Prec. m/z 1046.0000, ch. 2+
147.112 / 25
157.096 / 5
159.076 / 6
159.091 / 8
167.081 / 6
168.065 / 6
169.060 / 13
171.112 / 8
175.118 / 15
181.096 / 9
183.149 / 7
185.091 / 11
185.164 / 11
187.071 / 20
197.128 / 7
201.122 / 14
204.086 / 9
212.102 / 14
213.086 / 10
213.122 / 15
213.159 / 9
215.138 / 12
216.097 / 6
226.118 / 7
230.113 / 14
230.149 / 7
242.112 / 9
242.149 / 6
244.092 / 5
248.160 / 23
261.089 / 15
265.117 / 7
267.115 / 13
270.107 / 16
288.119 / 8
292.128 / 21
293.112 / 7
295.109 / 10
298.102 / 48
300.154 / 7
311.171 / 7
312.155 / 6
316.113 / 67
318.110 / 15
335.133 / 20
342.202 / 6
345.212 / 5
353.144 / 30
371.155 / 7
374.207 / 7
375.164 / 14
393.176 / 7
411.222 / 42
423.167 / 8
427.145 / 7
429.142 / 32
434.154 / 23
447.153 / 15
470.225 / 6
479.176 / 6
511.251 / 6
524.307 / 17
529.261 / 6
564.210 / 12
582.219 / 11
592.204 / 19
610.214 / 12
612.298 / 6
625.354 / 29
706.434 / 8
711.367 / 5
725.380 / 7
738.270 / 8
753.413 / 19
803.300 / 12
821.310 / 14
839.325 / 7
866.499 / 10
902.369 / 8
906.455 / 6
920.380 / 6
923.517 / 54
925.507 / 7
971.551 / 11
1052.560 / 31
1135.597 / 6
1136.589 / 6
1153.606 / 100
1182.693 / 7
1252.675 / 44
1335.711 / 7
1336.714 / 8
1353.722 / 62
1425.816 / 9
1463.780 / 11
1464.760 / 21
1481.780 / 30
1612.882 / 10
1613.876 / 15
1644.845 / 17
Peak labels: 147.112 = y1 +K; 248.160 = y2 +T; 411.222 = y3 +Y; 524.307 = y4 +L; 625.354 = y5 +T; 753.413 = y6 +Q; 866.499 = y7 +L; 923.517 = y8 +G; 1052.560 = y9 +E; 1153.606 = y10 +T; 1252.675 = y11 +V; 1353.722 = y12 +T; 1481.780 = y13 +Q; 1644.845 = y14 +Y; 187.071 = b2 +EG; 316.113 = b3 +E; 447.153 = b4 +M; 610.214 = b5 +Y; 738.270 = b6 +Q; 839.325 = b7 +T; 230.149 = y2-18; 1135.597 = y10-18; 1136.589 = y10-17; 1335.711 = y12-18; 1463.780 = y13-18; 1464.760 = y13-17; 169.060 = b2-18; 298.102 = b3-18; 429.142 = b4-18; 592.204 = b5-18; 821.310 = b7-18; 920.380 = b8-18; 159.076 = a2; 288.119 = a3; 582.219 = a5; 171.112 = int GL; 197.128 = int TL-18; 201.122 = int TV; 212.102 = int QT-18; 215.138 = int TL; 230.113 = int QT; 242.149 = int LQ; 261.089 = int EM; 265.117 = int YT; 267.115 = int MY-28; 292.128 = int YQ; 295.109 = int MY; 300.154 = int EGL; 318.110 = int GEM; 375.164 = int YQT-18; 393.176 = int YQT; 423.167 = int MYQ; 1336.714 = y12-18 13C
Proposed peptides:
#1 EGEMYQTVTEGLQTLYTK (0.99)
PTMs: none; Monoisotopic mass: 2089.9878 Da; Explained intensity: 71%; Bonds covered: 16 of 17; Organism: Sparus aurata

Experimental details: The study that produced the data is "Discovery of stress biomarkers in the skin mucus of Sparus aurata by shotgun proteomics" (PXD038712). The specimen is from Sparus aurata. Sample conditions: material: skin mucus; treatment: hypoxia. The digesting enzyme was trypsin. The mass spectrometer used for acquisition was Q Exactive.